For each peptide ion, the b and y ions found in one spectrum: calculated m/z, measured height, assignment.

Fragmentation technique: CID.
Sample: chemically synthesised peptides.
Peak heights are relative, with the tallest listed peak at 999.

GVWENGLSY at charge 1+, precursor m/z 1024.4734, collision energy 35
472.2191:64 <b4>
553.2617:383 <y5>
586.2620:106 <b5>
643.2834:106 <b6>
682.3043:191 <y6>
756.3675:765 <b7>
843.3995:999 <b8>
868.3835:765 <y7>

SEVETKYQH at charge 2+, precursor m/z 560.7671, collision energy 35
217.0819:230 <b2>
316.1503:80 <b3>
338.6743:30 <y5^2>
403.1956:20 <y6^2>
445.1929:110 <b4>
447.1987:170 <y3>
452.7298:999 <y7^2>
483.2324:110 <b8^2>
517.2511:50 <y8^2>
546.2406:110 <b5>
575.2936:110 <y4>
674.3356:40 <b6>
676.3413:440 <y5>
805.3839:380 <y6>
837.3989:70 <b7>
904.4523:220 <y7>
965.4575:390 <b8>

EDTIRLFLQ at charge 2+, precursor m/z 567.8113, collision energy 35
245.0768:50 <b2>
260.1605:769 <y2>
308.1585:10 <b5^2>
346.1245:30 <b3>
395.2527:40 <y6^2>
407.2289:280 <y3>
438.2347:60 <b7^2>
445.7766:50 <y7^2>
459.2086:50 <b4>
494.7767:290 <b8^2>
503.2900:40 <y8^2>
520.3130:260 <y4>
615.3097:160 <b5>
676.4141:300 <y5>
728.3937:240 <b6>
789.4981:90 <y6>
875.4622:589 <b7>
890.5458:120 <y7>
988.5462:999 <b8>

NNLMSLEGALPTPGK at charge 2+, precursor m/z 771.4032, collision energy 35
229.0931:40 <b2>
301.1870:490 <y3>
342.1772:210 <b3>
402.2347:20 <y4>
473.2177:90 <b4>
499.2875:999 <y5>
560.2497:40 <b5>
612.3715:470 <y6>
657.3603:50 <y13^2>
673.3338:50 <b6>
683.4086:90 <y7>
740.4301:490 <y8>
802.3763:120 <b7>
859.3978:40 <b8>
869.4727:330 <y9>
930.4349:360 <b9>
982.5568:130 <y10>
1043.5190:959 <b10>
1069.5887:430 <y11>
1140.5718:40 <b11>
1200.6293:310 <y12>
1241.6195:619 <b12>
1313.7134:70 <y13>
1395.6937:30 <b14>

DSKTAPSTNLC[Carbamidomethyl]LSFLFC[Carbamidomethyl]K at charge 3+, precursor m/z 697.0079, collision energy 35
216.6081:20 <b4^2>
227.6096:50 <y3^2>
300.6530:20 <b6^2>
307.1435:300 <y2>
331.1612:20 <b3>
357.6858:20 <y5^2>
401.2018:30 <y6^2>
432.2089:20 <b4>
451.7143:60 <b9^2>
454.2119:969 <y3>
457.7439:70 <y7^2>
503.2460:330 <b5>
508.2564:480 <b10^2>
537.7592:260 <y8^2>
567.2960:529 <y4>
588.2717:340 <b11^2>
594.3012:190 <y9^2>
600.2988:70 <b6>
644.8137:300 <b12^2>
651.3227:120 <y10^2>
687.3308:40 <b7>
688.3297:240 <b13^2>
714.3643:460 <y5>
745.3625:100 <y12^2>
761.8640:140 <b14^2>
788.3785:100 <b8>
793.8889:400 <y13^2>
801.3964:869 <y6>
818.4060:999 <b15^2>
829.4075:30 <y14^2>
879.9313:60 <y15^2>
891.9402:519 <b16^2>
902.4214:210 <b9>
914.4804:509 <y7>
971.9555:599 <b17^2>
987.4948:10 <y17^2>
1015.5055:120 <b10>
1074.5111:490 <y8>
1175.5361:60 <b11>
1187.5951:50 <y9>
1288.6201:20 <b12>

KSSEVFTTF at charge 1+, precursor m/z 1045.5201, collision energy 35
368.1816:20 <y3>
432.2089:60 <b4>
515.2500:50 <y4>
531.2773:300 <b5>
614.3184:70 <y5>
678.3457:519 <b6>
743.3610:100 <y6>
779.3934:609 <b7>
830.3931:20 <y7>
880.4411:999 <b8>
917.4251:30 <y8>